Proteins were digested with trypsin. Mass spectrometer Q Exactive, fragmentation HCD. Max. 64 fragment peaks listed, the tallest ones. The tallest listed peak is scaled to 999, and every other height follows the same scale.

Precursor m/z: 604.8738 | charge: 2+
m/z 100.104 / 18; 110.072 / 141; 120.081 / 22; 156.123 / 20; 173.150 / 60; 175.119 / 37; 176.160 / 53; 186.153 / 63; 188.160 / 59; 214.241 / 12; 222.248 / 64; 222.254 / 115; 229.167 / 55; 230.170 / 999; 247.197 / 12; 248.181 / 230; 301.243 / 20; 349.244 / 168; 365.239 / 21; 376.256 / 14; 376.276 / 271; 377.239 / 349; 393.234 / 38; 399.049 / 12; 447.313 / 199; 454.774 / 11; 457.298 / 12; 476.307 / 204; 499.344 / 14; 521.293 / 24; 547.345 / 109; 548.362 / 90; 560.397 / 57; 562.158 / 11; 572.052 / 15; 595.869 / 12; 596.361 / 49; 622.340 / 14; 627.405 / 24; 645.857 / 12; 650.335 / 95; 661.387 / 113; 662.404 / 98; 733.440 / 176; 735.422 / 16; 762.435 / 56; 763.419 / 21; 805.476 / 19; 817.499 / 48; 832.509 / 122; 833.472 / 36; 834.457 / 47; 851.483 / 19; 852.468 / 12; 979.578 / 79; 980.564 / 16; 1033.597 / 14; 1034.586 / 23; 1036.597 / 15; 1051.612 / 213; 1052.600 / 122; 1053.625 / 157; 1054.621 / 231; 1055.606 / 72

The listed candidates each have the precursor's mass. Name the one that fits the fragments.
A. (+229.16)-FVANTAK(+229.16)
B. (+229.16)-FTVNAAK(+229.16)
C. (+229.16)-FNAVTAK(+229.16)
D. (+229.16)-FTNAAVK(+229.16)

A. Matching the b and y ions to the spectrum gives 12 for A, 6 for B, 8 for C and 4 for D.

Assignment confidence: 99%
Fragment ions:
- tag ion, 230.17
- b1, 377.24
- y1, 376.28
- b2, 476.31
- y2, 447.31
- y5, 733.44
- a1, 349.24
- y6, 832.51
- b4, 661.39
- b3, 547.35
- y4, 662.40
- y3, 548.36
- b5, 762.44
- parent-NH3++, 596.36
- b6, 833.47
- imm F, 120.08
- a6, 805.48
- parent-H2O++, 595.87